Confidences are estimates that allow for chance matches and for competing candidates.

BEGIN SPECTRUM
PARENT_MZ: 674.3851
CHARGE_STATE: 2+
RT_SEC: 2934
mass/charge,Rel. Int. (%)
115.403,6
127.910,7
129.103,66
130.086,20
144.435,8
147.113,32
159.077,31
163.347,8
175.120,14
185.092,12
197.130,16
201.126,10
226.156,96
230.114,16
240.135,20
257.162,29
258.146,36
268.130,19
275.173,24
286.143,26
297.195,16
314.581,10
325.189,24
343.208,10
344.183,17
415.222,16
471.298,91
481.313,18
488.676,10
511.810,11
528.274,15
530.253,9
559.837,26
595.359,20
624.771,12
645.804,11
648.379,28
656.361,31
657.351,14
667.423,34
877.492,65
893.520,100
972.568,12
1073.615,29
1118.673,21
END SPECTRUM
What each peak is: y1 147.113; y2 275.173; y4 471.298; y6 667.423; y8 893.520; y10 1118.673; y10(2+) 559.837; y11(2+) 595.359; b2 159.077; b3 230.114; b9 877.492; b11 1073.615; y1-18 129.103; y1-17 130.086; y2-18 257.162; y2-17 258.146; int. PV 197.130; int. PK 226.156; int. AAP 240.135; int. APK 297.195; int. PVQ 325.189; int. PKPEPV 648.379
Ranked matches:
1. SAAPKPEPVPVQK (confidence 99%)
Mods: none
Chemical formula: C61H102N16O18
Precursor mass error: -0.1 ppm
Intensity explained: 73%
Cleavages seen: 7 of 12
Protein match: PDZ and LIM domain protein 5 (PDLIM5, Q96HC4)
Residues: 85-97
Taxon: Homo sapiens
Residues the ladder does not order: S1-A2, P4-K5, P6-E7, P8-V9, P10-V11

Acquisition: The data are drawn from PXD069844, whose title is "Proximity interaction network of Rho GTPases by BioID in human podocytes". organism=Homo sapiens. Experimental condition: material: immortalized podocytes, streptavidin pulldown; treatment: BioID bait Rac1; genotype: wild type. The peptides come from proteins digested with trypsin. Acquisition was done on Orbitrap Fusion.